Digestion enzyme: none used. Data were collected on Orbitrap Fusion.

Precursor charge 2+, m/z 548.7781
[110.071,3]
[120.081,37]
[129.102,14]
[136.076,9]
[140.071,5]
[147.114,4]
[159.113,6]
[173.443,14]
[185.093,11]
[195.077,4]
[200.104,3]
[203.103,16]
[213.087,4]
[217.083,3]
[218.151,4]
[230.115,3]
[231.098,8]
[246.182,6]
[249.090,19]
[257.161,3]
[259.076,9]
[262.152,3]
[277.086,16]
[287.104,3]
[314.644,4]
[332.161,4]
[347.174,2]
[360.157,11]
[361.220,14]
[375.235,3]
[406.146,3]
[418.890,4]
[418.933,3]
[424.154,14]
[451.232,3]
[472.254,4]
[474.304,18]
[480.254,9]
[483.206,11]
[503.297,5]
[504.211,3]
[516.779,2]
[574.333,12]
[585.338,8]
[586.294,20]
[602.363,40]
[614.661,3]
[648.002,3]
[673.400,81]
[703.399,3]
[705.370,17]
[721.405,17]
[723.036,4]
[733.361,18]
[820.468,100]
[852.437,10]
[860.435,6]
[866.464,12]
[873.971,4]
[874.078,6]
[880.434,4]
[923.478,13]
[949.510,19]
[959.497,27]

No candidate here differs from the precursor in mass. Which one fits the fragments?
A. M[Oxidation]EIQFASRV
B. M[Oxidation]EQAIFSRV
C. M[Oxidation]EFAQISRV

C = M[Oxidation]EFAQISRV.

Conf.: 0.99
Assigned peaks: 120.081 [immonium F], 200.104 [int AQ], 213.087 [b2-CH4SO], 249.090 [a2], 257.161 [y2-NH3], 259.076 [b2-H2O], 277.086 [b2], 347.174 [int FAQ], 360.157 [b3-CH4SO], 361.220 [y3], 406.146 [b3-H2O], 424.154 [b3], 474.304 [y4], 516.779 [precursor-CH4SO++], 585.338 [y5-NH3], 602.363 [y5], 673.400 [y6], 820.468 [y7], 949.510 [y8]
Another precursor seems to contribute: RSLDNFFAK, 2+, precursor 549.29. Ions: 147.114 [y1], 218.151 [y2], 472.254 [b4], 586.294 [b5], 733.361 [b6], 880.434 [b7]